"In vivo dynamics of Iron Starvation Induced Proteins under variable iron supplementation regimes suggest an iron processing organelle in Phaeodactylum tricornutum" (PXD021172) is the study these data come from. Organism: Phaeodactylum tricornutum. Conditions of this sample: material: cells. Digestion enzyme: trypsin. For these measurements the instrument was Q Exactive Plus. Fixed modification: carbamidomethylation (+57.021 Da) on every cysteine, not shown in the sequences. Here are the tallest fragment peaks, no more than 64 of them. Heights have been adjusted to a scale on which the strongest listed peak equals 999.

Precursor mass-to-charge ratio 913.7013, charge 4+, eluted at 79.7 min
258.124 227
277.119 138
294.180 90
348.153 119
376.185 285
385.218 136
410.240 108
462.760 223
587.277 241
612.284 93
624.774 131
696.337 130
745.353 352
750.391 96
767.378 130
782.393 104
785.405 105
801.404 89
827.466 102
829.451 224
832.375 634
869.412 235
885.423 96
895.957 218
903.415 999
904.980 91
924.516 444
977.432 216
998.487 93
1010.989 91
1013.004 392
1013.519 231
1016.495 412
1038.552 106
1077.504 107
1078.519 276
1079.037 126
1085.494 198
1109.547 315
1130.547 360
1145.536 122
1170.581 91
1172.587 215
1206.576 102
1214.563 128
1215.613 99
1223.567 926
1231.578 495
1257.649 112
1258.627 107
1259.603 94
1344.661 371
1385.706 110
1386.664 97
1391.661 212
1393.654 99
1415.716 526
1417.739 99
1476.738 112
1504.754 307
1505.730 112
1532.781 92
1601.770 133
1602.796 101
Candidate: FVEFLSRDDNPALQFEAAWALTNIASGTSDHTK
Conf.: very high
Also possible: none close
PTMs: none
Molecular formula: C163H243N43O53
Error: +3.3 ppm
Cleavages seen: 16 of 32
From protein: Importin subunit alpha (PHATRDRAFT_29174, B7G5I4)
Position in protein: 134-166
Taxon: Phaeodactylum tricornutum
Precursor neutral mass: 3650.776 Da
Interpreted peaks:
258.124 int(AW)
277.119 int(EF)
348.153 int(FEA)
376.185 b3
385.218 y3
410.240 int(PALQ)
587.277 y5
612.284 b10²⁺
696.337 b12²⁺
745.353 y7
801.404 y15²⁺
832.375 y8
885.423 y9-H2O
903.415 y9
998.487 y10-H2O
1016.495 y10
1109.547 b9
1130.547 y11
1145.536 b20-H2O²⁺
1206.576 y23-NH3²⁺
1214.563 y12-NH3
1223.567 b10
1231.578 y12
1344.661 y13
1391.661 b12
1415.716 y14
1476.738 a13
1504.754 b13
1601.770 y15